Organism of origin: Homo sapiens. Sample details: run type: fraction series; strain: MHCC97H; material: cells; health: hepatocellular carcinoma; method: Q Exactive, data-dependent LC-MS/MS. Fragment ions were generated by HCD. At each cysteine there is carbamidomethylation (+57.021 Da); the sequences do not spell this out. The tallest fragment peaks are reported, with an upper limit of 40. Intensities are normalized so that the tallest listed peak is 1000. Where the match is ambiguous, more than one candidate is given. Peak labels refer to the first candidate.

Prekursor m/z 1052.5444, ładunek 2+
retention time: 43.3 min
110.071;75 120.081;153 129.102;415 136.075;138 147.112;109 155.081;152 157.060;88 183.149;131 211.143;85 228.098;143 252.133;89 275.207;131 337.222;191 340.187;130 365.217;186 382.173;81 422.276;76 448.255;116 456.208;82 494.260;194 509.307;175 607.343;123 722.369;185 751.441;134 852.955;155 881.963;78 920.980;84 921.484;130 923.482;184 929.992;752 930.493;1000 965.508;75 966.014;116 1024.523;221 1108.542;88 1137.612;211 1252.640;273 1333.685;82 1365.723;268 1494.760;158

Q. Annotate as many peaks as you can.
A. y1 at 147.11 | y2 at 275.21 | y3 at 422.28 | y4 at 509.31 | y8 at 923.48 | y9 at 1024.52 | y10 at 1137.61 | y11 at 1252.64 | y12 at 1365.72 | y13 at 1494.76 | y15(2+) at 852.96 | y17(2+) at 929.99 | y18(2+) at 965.51 | y1-18 at 129.10 | y17-18(2+) at 920.98 | y17-17(2+) at 921.48 | b2-18 at 157.06 | b3-18 at 228.10 | b5-18 at 382.17 | internal PG at 155.08 | internal PL-28 at 183.15 | internal PL at 211.14 | internal PGP at 252.13 | internal PLE at 340.19 | internal PGPL at 365.22 | internal PGPLE at 494.26 | internal PGPLEL at 607.34 | imm. F at 120.08 | y17(2+) isotope at 930.49 | y18(2+) isotope at 966.01

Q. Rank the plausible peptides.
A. SSAPGPLELDLTGDLESFKK [99%]

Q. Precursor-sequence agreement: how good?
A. The m/z calculates to 1052.5441, so the error is +0.3 ppm.

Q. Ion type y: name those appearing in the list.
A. y1, y2, y3, y4, y8, y9, y10, y11, y12, y13, y15, y17 and y18.

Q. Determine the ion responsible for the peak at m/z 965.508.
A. Peak at m/z 965.508, assigned y18(2+): the last 18 residues (APGPLELDLTGDLESFKK), charge 2+.

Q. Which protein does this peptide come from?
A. Rho GDP-dissociation inhibitor 1 (ARHGDIA, P52565), residues 80 to 99.